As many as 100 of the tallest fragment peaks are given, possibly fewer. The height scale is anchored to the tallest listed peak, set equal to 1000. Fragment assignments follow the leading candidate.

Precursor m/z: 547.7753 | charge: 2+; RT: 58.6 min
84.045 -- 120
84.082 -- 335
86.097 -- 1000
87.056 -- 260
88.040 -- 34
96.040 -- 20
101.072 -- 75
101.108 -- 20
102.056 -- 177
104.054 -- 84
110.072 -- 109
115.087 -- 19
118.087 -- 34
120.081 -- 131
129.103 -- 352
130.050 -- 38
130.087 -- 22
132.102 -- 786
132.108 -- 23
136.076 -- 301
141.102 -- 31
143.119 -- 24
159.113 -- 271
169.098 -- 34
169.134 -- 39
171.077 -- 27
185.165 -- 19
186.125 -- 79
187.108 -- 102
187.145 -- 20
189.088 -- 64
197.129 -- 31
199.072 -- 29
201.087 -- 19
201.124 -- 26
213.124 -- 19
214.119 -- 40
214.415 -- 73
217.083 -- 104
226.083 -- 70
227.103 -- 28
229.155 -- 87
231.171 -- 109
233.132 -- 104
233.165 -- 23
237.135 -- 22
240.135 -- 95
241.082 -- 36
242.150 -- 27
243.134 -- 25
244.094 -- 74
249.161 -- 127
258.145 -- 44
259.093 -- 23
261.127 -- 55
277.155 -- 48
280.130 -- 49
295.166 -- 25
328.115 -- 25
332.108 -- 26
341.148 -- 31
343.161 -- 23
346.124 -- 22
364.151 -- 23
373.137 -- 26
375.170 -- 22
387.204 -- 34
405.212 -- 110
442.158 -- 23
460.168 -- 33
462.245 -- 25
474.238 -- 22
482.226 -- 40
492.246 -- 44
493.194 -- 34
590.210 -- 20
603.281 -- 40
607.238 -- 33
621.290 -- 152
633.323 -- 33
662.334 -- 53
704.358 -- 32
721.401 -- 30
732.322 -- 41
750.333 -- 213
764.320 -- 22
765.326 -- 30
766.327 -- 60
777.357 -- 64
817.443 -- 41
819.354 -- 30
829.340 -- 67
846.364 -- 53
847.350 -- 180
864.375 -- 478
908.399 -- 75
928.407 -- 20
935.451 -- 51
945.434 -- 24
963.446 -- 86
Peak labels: 132.102 is y1, 231.171 is y2, 258.145 is b2, 405.212 is b3, 492.246 is b4, 621.290 is b5, 750.333 is b6, 864.375 is b7, 963.446 is b8, 482.226 is b8^2, 240.135 is b2-H2O, 387.204 is b3-H2O, 474.238 is b4-H2O, 603.281 is b5-H2O, 732.322 is b6-H2O, 846.364 is b7-H2O, 847.350 is b7-NH3, 945.434 is b8-H2O, 101.108 is a1, 935.451 is a8, 186.125 is int(NV-CO), 189.088 is int(SE-CO), 199.072 is int(SE-H2O), 214.119 is int(NV), 217.083 is int(SE), 226.083 is int(EN-H2O), 241.082 is int(EE-H2O), 244.094 is int(EN), 259.093 is int(EE), 328.115 is int(SEE-H2O), 343.161 is int(ENV), 346.124 is int(SEE), 364.151 is int(EFS), 373.137 is int(EEN), 460.168 is int(SEEN), 493.194 is int(EFSE), 84.045 is E-H2O immonium, 84.082 is K-NH3 immonium, 86.097 is L/I immonium, 87.056 is N immonium, 102.056 is E immonium, 120.081 is F immonium
Likeliest peptide: KEFSEENVL (almost certain, 99%)
Chemical formula: C48H75N11O18
Calculated monoisotopic mass: 1093.5292 Da
Matched intensity: 63%
Bonds covered: 7 of 8
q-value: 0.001
From protein: Regulator of G-protein signaling 10 (RGS10, O43665)
Protein positions: 61-69
Protein's organism: Homo sapiens

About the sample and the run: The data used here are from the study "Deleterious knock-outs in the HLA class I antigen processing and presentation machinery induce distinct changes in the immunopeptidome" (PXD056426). The biological material was derived from Homo sapiens. HLA-I complexes immunoprecipitated with cross-linked W6/32 antibody from 10^8 cells, C18 desalting, iRT spike-in; Easy-nLC 1200 with 450 mm C18 column, 120 min gradient, Q Exactive HF-X, DDA Top20 and DIA. No protease was used to prepare these peptides. Ions fragmented via HCD.